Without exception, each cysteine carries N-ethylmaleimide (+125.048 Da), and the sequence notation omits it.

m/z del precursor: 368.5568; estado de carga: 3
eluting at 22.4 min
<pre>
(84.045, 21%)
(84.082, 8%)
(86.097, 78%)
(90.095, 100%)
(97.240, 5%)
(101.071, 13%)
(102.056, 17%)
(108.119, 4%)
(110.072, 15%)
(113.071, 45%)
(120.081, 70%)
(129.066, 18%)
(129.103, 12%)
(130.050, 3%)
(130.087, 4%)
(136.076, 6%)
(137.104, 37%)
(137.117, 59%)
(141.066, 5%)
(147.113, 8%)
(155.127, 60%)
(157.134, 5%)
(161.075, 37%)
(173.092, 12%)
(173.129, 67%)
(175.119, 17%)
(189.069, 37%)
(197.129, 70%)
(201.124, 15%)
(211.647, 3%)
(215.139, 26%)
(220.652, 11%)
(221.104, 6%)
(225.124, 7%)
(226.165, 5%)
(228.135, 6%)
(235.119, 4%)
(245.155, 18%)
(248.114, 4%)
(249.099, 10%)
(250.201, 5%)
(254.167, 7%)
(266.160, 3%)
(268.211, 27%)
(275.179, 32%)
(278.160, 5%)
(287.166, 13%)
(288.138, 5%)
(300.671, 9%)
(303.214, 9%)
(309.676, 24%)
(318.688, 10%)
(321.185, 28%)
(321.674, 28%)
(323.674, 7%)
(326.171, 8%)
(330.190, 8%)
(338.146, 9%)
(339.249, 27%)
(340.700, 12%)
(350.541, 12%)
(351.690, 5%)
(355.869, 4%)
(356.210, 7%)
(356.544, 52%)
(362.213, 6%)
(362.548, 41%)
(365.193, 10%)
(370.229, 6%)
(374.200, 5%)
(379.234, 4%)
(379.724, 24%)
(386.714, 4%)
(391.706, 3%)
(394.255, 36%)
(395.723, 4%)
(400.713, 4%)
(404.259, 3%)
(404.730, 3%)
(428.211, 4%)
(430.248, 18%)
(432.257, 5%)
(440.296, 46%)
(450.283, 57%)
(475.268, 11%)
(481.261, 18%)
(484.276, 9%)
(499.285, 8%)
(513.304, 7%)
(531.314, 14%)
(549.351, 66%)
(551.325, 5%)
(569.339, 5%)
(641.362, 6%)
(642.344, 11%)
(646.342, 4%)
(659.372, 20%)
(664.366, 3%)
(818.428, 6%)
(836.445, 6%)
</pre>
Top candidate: K[Label:13C(6)15N(2)]K[Label:13C(6)15N(2)]DFETALK[Label:13C(6)15N(2)], almost certain, 99%
Elemental formula: C31[13C]18H82N6[15N]6O15 | Monoisotopic mass: 1102.6449 Da | Precursor mass error: +3.4 ppm | Cleavages seen: 7 of 8 | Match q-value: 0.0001 | From protein: Stress-induced-phosphoprotein 1 (Stip1, Q9VPN5) | Position in protein: 188-196 | Neutral mass: 1102.649 Da | Residues the ladder does not order: D3-F4
Matched peaks: 84.05 (imm. E-H2O), 86.10 (imm. L/I), 102.06 (imm. E), 120.08 (imm. F), 137.12 (b2(2+)), 155.13 (y1), 211.65 (y4-H2O(2+)), 220.65 (y4(2+)), 250.20 (y2-H2O), 268.21 (y2), 339.25 (y3), 362.55 (p-H2O(3+)), 440.30 (y4), 475.27 (b8(2+)), 484.28 (y8(2+)), 551.33 (y5-H2O), 569.34 (y5), 664.37 (b5), 836.45 (b7)

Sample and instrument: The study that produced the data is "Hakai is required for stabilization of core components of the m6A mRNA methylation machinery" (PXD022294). Sample: Drosophila melanogaster. Enzyme used for proteolysis: trypsin. Tandem mass spectra were obtained on Q Exactive Plus by means of HCD fragmentation.